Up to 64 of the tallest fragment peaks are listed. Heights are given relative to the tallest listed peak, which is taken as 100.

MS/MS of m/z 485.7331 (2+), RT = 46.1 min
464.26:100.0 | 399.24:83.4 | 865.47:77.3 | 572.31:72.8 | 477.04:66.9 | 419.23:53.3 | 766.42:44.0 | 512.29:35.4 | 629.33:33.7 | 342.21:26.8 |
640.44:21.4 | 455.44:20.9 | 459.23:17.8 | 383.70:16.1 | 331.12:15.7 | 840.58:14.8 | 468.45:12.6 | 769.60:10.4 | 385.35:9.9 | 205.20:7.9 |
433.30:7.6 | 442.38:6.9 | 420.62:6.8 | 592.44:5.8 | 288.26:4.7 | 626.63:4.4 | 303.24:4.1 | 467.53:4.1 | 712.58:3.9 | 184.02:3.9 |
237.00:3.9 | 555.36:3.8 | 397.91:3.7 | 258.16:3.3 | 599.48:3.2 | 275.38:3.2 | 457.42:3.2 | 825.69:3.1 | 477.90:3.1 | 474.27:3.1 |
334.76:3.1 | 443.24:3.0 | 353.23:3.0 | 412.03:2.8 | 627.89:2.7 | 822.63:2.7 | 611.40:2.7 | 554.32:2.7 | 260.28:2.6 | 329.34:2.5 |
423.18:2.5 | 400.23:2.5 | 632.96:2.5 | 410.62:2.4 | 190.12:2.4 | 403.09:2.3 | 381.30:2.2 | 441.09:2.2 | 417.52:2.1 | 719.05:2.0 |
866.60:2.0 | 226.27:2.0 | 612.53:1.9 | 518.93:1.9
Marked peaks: 205.20 -> y2+, 342.21 -> y3+, 399.24 -> y4+, 512.29 -> y5+, 640.44 -> y6+, 769.60 -> y7+, 385.35 -> y7++, 840.58 -> y8+, 331.12 -> b3+, 459.23 -> b4+, 572.31 -> b5+, 629.33 -> b6+, 766.42 -> b7+, 383.70 -> b7++, 865.47 -> b8+, 381.30 -> y4-H2O+, 184.02 -> b2-H2O+, 554.32 -> b5-H2O+, 555.36 -> b5-NH3+, 611.40 -> b6-H2O+, 303.24 -> a3+, 477.04 -> precursor-H2O++, 400.23 -> y4+ M+1, 866.60 -> b8+ M+1
Top candidate: (+43.01)-SAEQLGHVS
Match confidence: fairly confident, 90%
Modified residues: carbamylation on the N-terminus
Calculated monoisotopic mass: 969.4516 Da
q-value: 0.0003
Species: Bacillus subtilis
Measured neutral mass: 969.452 Da

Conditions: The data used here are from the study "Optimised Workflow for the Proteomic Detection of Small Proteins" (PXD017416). The sample was obtained from Bacillus subtilis subsp. subtilis str. 168. Peptides were produced with trypsin as the protease. Note that fragmentation was by CID. Fragments were measured at unit resolution, so match them within 0.5 m/z.